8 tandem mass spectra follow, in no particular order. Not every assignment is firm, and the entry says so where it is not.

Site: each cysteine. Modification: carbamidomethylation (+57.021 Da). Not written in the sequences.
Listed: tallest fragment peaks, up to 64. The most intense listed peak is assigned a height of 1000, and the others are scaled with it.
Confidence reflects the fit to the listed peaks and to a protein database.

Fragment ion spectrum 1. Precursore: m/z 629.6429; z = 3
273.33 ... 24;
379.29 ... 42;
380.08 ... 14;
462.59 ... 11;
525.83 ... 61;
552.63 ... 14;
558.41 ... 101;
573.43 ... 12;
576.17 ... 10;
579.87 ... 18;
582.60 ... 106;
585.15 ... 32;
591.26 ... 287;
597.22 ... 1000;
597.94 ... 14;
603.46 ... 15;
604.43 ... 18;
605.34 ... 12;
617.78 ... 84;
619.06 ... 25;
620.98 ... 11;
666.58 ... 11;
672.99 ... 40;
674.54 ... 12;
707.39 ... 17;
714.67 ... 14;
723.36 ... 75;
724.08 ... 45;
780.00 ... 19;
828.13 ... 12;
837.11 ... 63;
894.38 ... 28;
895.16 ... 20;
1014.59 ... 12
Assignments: y4++ at 273.33; y6++ at 379.29; y9++ at 591.26; y10++ at 672.99; y11++ at 723.36; y13++ at 837.11; y13+++ at 558.41; y14++ at 894.38; y13-H3PO4+++ at 525.83; y9-H2O++ or y9-NH3++ at 582.60; p-H3PO4+++ at 597.22
Sequence: VDNLTYRTS(ph)PDTLRR
Confidence: very likely
Bond coverage: 7 of 14 | Stretches of unproven order: N3-L4, R7-S9, P10-D11, T12-R15

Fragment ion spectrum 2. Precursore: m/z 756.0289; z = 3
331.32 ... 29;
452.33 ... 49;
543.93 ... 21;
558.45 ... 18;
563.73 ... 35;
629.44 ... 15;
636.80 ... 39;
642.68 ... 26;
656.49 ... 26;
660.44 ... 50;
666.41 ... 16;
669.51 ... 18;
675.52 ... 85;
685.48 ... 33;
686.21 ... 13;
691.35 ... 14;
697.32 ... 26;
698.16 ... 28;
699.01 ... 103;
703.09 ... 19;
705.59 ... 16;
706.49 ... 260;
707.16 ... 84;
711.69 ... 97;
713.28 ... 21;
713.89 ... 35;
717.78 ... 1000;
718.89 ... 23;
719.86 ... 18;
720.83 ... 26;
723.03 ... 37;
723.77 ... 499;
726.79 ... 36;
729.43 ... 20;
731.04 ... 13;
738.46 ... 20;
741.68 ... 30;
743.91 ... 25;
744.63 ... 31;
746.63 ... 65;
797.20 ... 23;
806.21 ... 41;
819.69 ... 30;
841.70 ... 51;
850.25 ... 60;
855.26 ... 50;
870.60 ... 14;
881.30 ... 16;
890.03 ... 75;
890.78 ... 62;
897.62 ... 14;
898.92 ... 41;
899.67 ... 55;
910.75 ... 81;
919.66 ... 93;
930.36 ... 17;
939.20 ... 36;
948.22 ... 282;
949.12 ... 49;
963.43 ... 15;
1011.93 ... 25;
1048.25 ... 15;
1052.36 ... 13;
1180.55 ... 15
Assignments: y3 at 331.32; y12 at 1180.55; y19++ at 948.22; y21+++ at 699.01; b11++ at 543.93; b14++ at 685.48; b15++ at 720.83; b18++ at 841.70; y19-H3PO4++ at 898.92; b8-NH3 at 713.28; b15-H2O++ at 711.69; y18-H2O++ or y18-NH3++ at 910.75; y18++ or b20-H3PO4++ at 919.66; p-H3PO4+++ at 723.77
Sequence: TAAKGEATAERPGEAAVASS(ph)PSK
Confidence: likely
Not ruled out: TAAKGEATAERPGEAAVAS(ph)SPSK (long shot); TAAKGEATAERPGEAAVASSPS(ph)K (long shot)
The peaks do not settle the modification site.

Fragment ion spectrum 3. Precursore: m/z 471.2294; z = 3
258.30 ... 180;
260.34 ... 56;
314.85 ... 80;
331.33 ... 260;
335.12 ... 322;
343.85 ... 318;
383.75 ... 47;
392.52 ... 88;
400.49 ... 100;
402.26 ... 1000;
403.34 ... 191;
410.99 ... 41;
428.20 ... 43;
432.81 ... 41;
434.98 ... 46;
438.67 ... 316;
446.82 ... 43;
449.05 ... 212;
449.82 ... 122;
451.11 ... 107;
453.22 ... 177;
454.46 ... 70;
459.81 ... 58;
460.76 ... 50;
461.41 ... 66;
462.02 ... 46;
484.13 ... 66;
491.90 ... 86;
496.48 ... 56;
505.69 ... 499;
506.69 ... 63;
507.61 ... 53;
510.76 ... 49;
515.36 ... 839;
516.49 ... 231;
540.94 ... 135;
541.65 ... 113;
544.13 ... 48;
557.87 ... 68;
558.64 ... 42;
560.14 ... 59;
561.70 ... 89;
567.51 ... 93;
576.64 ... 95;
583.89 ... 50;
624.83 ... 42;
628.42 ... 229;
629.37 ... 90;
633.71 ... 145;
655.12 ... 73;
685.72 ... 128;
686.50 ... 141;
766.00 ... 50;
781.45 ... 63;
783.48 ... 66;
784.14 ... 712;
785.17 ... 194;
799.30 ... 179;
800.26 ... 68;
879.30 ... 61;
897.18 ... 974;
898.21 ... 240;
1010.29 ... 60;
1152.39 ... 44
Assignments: y2 at 260.34; y3 at 331.33; y4 at 402.26; y5 at 515.36; y5++ at 258.30; y6 at 628.42; y6++ at 314.85; b4 at 410.99; b6 at 655.12; b7 at 784.14; b7++ at 392.52; b8 at 897.18; b8++ at 449.05; b9 at 1010.29; b9++ at 505.69; b10++ at 541.65; b11 at 1152.39; b11++ at 576.64; b12++ at 633.71; b7-H3PO4++ at 343.85; b7-H2O++ at 383.75; b8-H3PO4 at 799.30; b8-H2O at 879.30; b8-H3PO4++ at 400.49; p-H3PO4+++ at 438.67; y4 iso1 at 403.34; y5 iso1 at 516.49; y6 iso1 at 629.37; b7 iso1 at 785.17; b8-H3PO4 iso1 at 800.26; b8 iso1 at 898.21
Sequence: GSVS(ph)EDELIAAIK
Confidence: toss-up
Not ruled out: GS(ph)VSEDELIAAIK (toss-up)
The peaks do not settle the modification site.

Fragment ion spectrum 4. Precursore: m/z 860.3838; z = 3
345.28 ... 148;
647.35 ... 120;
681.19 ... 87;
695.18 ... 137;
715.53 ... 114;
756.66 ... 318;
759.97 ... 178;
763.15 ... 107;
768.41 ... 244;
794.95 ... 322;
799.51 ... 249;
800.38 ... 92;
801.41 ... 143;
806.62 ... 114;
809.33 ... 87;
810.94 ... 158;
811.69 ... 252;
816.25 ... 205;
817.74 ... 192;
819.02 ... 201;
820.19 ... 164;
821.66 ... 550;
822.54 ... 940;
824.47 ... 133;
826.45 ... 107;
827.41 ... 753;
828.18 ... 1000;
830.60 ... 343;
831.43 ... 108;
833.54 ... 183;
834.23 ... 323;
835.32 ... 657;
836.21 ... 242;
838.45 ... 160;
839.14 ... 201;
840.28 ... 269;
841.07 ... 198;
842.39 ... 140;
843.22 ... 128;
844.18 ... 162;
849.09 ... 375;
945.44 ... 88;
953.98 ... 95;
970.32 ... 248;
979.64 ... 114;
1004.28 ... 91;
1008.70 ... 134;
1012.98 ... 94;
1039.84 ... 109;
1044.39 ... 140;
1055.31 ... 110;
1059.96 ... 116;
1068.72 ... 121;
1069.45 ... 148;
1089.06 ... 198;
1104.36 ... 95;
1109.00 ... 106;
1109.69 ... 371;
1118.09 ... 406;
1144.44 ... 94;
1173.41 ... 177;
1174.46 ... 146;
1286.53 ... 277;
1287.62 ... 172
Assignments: y3 at 345.28; y6 at 715.53; y8 at 945.44; y9 at 1044.39; y10 at 1173.41; y11 at 1286.53; y13++ at 756.66; b6 at 844.18; b10++ at 647.35; b12++ at 768.41; b13++ at 817.74; b18++ at 1118.09; y7-H2O at 826.45; b8-H3PO4 at 970.32; p-H3PO4+++ at 828.18; y10 iso1 at 1174.46; y11 iso1 at 1287.62
Sequence: CNES(ph)LCHSPKIEVTECPIPTK
Confidence: toss-up
Not ruled out: CNESLCHS(ph)PKIEVTECPIPTK (toss-up)
The peaks do not settle the modification site.

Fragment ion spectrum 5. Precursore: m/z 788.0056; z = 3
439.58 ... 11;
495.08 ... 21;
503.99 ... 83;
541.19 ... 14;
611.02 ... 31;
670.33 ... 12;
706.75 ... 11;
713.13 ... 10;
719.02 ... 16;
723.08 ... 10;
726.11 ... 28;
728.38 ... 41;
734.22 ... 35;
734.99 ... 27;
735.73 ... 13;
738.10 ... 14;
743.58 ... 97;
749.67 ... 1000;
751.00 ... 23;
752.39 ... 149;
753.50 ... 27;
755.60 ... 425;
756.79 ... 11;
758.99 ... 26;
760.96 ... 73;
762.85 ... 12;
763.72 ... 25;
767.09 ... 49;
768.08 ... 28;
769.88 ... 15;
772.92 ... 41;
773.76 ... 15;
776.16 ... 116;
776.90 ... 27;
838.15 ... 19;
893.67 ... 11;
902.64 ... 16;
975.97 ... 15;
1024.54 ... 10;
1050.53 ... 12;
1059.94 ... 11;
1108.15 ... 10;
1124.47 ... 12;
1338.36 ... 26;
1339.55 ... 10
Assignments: y6 at 749.67; y8++ at 503.99; y10++ at 611.02; y18+++ at 726.11; b13++ at 743.58; b12-H2O at 1338.36; b13-H2O++ at 734.22; p-H3PO4+++ at 755.60; b12-H2O iso1 at 1339.55
Sequence: EGKEDEAS(ph)TDVDEKPKETM(ox)K
Confidence: very likely
Not ruled out: EGKEDEAST(ph)DVDEKPKETM(ox)K (long shot)
The peaks do not settle the modification site.
Bond coverage: 5 of 19 | Stretches of unproven order: E1-G2, K3-D10, V11-D12, P15-K20

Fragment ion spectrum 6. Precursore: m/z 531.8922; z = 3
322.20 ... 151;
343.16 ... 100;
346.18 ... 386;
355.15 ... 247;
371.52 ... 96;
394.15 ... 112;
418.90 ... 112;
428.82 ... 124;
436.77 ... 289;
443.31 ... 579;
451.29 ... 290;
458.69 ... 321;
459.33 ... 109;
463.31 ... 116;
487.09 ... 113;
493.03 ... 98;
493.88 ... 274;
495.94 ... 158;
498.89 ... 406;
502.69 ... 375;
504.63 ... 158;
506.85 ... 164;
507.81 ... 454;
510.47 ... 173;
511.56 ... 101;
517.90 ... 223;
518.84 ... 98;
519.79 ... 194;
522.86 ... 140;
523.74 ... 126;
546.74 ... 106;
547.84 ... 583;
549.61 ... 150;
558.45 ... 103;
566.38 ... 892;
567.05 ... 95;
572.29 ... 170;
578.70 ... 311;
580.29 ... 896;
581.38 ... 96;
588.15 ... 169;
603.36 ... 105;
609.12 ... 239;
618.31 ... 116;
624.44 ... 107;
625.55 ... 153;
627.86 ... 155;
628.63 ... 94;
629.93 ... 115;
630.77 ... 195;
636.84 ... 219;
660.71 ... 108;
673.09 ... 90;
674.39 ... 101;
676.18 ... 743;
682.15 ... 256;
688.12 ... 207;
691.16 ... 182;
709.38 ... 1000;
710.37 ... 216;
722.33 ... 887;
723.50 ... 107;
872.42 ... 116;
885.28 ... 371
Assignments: y2 at 322.20; y3 at 451.29; y4 at 580.29; y5 at 709.38; y6 at 872.42; y6++ at 436.77; b5 at 609.12; b6 at 722.33; b7 at 885.28; b7++ at 443.31; b8++ at 507.81; b9++ at 572.29; b10++ at 636.84; b7-H3PO4++ at 394.15; b8-H3PO4++ at 458.69; y4 iso1 at 581.38; b6 iso1 at 723.50
Sequence: S(ph)RLGDLYEEEM(ox)R
Confidence: near certain
Bond coverage: 6 of 11 | Stretches of unproven order: S1-D5, M11-R12

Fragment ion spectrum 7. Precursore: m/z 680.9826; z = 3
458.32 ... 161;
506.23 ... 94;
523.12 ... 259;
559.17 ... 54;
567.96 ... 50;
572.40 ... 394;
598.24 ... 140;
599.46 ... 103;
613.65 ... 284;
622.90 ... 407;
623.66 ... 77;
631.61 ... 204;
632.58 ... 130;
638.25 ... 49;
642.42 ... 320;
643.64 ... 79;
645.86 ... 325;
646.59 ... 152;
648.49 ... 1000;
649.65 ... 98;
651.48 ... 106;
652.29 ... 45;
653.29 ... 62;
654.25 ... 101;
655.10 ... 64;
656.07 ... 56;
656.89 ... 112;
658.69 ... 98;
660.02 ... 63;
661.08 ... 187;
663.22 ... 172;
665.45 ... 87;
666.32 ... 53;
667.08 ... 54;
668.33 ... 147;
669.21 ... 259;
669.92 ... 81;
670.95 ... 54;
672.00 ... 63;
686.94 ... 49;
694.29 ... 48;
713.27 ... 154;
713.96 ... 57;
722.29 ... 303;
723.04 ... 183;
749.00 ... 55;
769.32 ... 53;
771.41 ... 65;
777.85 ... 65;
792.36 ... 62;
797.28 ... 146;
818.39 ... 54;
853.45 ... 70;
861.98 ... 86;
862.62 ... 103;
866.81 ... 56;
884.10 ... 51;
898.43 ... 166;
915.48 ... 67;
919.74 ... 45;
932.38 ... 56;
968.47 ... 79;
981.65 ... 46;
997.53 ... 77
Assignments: y10++ at 613.65; b9 at 915.48; y7-H3PO4 at 818.39; y12-H3PO4++ at 656.89; b13-H3PO4++ or b12++ at 631.61; y7-H2O or b9-NH3 at 898.43; p-H3PO4+++ at 648.49
Sequence: ASGTS(ph)FNAVPLHPNT(ph)VLR
Confidence: long shot
Not ruled out: AS(ph)GTSFNAVPLHPNT(ph)VLR (long shot); ASGT(ph)SFNAVPLHPNT(ph)VLR (long shot)
The peaks do not settle the modification site.

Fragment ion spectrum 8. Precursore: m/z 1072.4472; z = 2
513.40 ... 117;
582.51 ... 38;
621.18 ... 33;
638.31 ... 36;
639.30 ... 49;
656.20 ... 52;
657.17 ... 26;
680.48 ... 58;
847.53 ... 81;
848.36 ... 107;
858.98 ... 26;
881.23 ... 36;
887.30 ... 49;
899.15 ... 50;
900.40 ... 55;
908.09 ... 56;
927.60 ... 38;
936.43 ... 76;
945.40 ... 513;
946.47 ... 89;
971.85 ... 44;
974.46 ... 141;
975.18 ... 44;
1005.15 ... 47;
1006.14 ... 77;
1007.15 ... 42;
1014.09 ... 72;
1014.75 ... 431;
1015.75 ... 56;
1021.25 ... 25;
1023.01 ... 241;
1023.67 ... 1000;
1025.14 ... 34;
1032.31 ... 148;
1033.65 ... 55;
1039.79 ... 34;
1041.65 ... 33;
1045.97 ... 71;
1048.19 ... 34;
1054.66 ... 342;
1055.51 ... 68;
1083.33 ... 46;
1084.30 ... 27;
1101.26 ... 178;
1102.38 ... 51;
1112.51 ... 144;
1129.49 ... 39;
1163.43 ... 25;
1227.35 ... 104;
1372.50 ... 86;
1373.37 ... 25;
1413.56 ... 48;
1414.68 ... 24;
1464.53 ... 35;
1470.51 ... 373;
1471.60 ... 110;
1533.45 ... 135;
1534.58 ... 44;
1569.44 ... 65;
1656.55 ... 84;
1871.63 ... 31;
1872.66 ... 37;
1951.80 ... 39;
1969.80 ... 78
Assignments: y4 at 513.40; y5 at 680.48; y7 at 848.36; y8 at 945.40; y9 at 1112.51; y10 at 1227.35; y11 at 1413.56; y12 at 1470.51; y14 at 1656.55; y16++ at 908.09; y17++ at 936.43; y18++ at 971.85; b11 at 1032.31; b15 at 1464.53; b19 at 1969.80; y5-H3PO4 at 582.51; y8-H3PO4 at 847.53; y10-H3PO4 at 1129.49; y12-H3PO4 at 1372.50; y16-H3PO4++ at 858.98; y17-H3PO4++ at 887.30; b8-H2O at 656.20; b10-NH3 at 900.40; b12-H3PO4 at 1101.26; b16-H3PO4 at 1533.45; b19-H2O at 1951.80; p-H3PO4++ at 1023.67; y8 iso1 at 946.47; b12-H3PO4 iso1 at 1102.38; y12-H3PO4 iso1 at 1373.37; y11 iso1 at 1414.68; b16-H3PO4 iso1 at 1534.58
Sequence: NSAGGTSVGWDS(ph)PPAS(ph)PLQR
Confidence: near certain
Bond coverage: 13 of 19 | Stretches of unproven order: N1-S2, G5-T6, S7-V8, P14-A15, P17-Q19

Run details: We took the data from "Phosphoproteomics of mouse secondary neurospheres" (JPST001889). The sample was sourced from Mus musculus. Proteins extracted from secondary neurospheres, digested, phosphopeptides enriched by HAMMOC (hydroxy acid-modified metal oxide chromatography), label-free nanoLC-MS/MS on LTQ Orbitrap, Mascot search, phosphopeptide peak areas clustered. Proteins were proteolysed with trypsin. The peptides were measured on LTQ Orbitrap. The fragment scans are low resolution (about ±0.5 m/z).